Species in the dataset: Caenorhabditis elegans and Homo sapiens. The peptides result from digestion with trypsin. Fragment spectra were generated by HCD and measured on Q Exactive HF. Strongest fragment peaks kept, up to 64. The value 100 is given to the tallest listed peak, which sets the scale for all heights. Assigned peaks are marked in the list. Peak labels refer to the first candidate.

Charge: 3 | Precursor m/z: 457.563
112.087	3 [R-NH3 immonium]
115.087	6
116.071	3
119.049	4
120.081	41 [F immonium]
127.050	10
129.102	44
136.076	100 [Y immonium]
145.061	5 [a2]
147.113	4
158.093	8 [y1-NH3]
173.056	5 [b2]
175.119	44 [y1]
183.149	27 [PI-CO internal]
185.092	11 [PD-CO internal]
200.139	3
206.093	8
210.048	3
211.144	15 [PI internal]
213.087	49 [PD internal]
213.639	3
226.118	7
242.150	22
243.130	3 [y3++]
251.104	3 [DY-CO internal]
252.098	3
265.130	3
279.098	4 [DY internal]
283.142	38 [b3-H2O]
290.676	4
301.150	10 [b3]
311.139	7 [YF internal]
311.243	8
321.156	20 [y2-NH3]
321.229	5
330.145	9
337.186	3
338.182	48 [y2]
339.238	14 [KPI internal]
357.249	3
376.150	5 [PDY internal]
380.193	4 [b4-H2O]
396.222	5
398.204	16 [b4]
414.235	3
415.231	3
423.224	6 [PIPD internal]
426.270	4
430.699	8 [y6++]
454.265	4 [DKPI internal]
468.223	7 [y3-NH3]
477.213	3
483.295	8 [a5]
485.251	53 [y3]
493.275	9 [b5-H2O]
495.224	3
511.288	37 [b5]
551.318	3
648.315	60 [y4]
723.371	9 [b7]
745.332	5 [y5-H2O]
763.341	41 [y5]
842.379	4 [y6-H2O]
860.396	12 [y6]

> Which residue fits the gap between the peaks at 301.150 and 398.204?
Difference 97.054, in line with proline (P) (residue mass 97.053).

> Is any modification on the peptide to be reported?
The answer is no.

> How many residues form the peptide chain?
11 residues.

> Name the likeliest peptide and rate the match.
GDKPIPDYFYR 0.99

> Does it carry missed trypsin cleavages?
Missed cleavages: none.

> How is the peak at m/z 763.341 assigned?
m/z 763.341: y5, the last 5 residues (DYFYR), charge 1+.

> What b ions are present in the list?
b2, b3, b4, b5 and b7.

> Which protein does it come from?
Probable NADH dehydrogenase [ubiquinone] 1 beta subcomplex subunit 2, mitochondrial (ndub-2, Q20412, Caenorhabditis elegans), residues 73 to 83.